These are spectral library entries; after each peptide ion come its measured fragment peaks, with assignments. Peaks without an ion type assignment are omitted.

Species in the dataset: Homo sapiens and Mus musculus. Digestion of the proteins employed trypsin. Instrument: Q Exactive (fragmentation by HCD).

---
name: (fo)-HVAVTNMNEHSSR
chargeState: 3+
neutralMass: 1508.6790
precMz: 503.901
x: [110.072, 138.066, 143.118, 166.061, 171.113, 173.128, 175.119, 183.113, 201.124, 216.098, 237.135, 243.625, 265.130, 267.110, 336.166, 349.185, 486.241, 497.903, 518.273, 536.276, 538.233, 615.279, 623.287, 632.319, 650.323, 729.327, 860.367, 974.409, 1075.456]
abundance: [100, 10, 26, 88, 18, 13, 47, 18, 21, 13, 22, 12, 36, 10, 27, 18, 32, 10, 14, 10, 19, 18, 9, 15, 9, 29, 12, 11, 16]
assignment: ["H immonium", "a1", "internal-VA-28", "b1", "internal-VA", "internal-VT-28", "y1", "internal-VT-18", "internal-VT", "internal-TN", "a2", "y4^2+", "b2", "internal-EH", "b3", "y3", "y4", "precursor-18^3+", "b5-18", "b5", "y9^2+", "y5", "y11^2+", "b6-18", "b6", "y6", "y7", "y8", "y9"]
Est. probability: 90%